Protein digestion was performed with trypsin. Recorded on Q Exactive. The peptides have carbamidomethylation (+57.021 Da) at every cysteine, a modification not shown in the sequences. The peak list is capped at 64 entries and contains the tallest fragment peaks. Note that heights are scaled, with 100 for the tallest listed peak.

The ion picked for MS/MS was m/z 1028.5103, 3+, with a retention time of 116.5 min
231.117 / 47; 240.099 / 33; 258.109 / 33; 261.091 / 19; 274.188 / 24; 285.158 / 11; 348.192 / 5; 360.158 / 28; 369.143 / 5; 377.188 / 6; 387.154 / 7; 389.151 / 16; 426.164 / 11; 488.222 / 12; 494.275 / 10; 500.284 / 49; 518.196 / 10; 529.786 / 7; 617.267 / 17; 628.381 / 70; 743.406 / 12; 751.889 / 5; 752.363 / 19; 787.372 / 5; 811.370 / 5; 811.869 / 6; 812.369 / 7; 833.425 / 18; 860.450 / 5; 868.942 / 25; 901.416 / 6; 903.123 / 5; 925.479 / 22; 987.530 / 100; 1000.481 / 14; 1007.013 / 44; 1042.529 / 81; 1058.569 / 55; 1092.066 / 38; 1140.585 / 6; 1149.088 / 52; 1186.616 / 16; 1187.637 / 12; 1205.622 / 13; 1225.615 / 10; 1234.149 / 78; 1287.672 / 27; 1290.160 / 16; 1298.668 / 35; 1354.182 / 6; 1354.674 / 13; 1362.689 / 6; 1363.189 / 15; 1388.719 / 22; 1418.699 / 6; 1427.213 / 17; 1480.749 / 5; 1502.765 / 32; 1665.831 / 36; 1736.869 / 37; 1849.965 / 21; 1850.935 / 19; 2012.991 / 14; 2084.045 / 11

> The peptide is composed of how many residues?
A total of 27 residues.

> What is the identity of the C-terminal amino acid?
R, arginine.

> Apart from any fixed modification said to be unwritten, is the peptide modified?
None to report.

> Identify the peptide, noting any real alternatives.
VMEQEGLNVAYLAYNTTQAPFDKPEVR (prob. 0.99)

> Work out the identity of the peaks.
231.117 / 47 [b2]; 240.099 / 33 [int EQ-H2O]; 258.109 / 33 [int EQ]; 261.091 / 19 [int ME]; 274.188 / 24 [y2]; 285.158 / 11 [int GLN]; 348.192 / 5 [int AYL]; 360.158 / 28 [b3]; 369.143 / 5 [int EQE-H2O]; 377.188 / 6 [none]; 387.154 / 7 [int EQE]; 389.151 / 16 [int MEQ]; 426.164 / 11 [none]; 488.222 / 12 [b4]; 494.275 / 10 [y8(2+)]; 500.284 / 49 [y4]; 518.196 / 10 [int MEQE]; 529.786 / 7 [y9(2+)]; 617.267 / 17 [b5]; 628.381 / 70 [y5]; 743.406 / 12 [y6]; 751.889 / 5 [y13(2+)]; 752.363 / 19 [none]; 787.372 / 5 [b7]; 811.370 / 5 [none]; 811.869 / 6 [none]; 812.369 / 7 [none]; 833.425 / 18 [y14(2+)]; 860.450 / 5 [none]; 868.942 / 25 [y15(2+)]; 901.416 / 6 [b8]; 903.123 / 5 [none]; 925.479 / 22 [y16(2+)]; 987.530 / 100 [y8]; 1000.481 / 14 [b9]; 1007.013 / 44 [y17(2+)]; 1042.529 / 81 [y18(2+)]; 1058.569 / 55 [y9]; 1092.066 / 38 [y19(2+)]; 1140.585 / 6 [y20-NH3(2+)]; 1149.088 / 52 [y20(2+)]; 1186.616 / 16 [y10]; 1187.637 / 12 [none]; 1205.622 / 13 [y21(2+)]; 1225.615 / 10 [y22-NH3(2+)]; 1234.149 / 78 [y22(2+)]; 1287.672 / 27 [y11]; 1290.160 / 16 [y23-NH3(2+)]; 1298.668 / 35 [y23(2+)]; 1354.182 / 6 [y24-NH3(2+)]; 1354.674 / 13 [y24-NH3(2+) iso1]; 1362.689 / 6 [y24(2+)]; 1363.189 / 15 [y24(2+) iso1]; 1388.719 / 22 [y12]; 1418.699 / 6 [b13]; 1427.213 / 17 [y25(2+)]; 1480.749 / 5 [none]; 1502.765 / 32 [y13]; 1665.831 / 36 [y14]; 1736.869 / 37 [y15]; 1849.965 / 21 [y16]; 1850.935 / 19 [none]; 2012.991 / 14 [y17]; 2084.045 / 11 [y18]

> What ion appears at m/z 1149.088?
The signal at m/z 1149.088 is annotated y20(2+): the last 20 residues (NVAYLAYNTTQAPFDKPEVR), charge 2+.

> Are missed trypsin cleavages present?
Zero missed sites.

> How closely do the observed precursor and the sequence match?
+0.7 ppm, based on a calculated m/z of 1028.5096.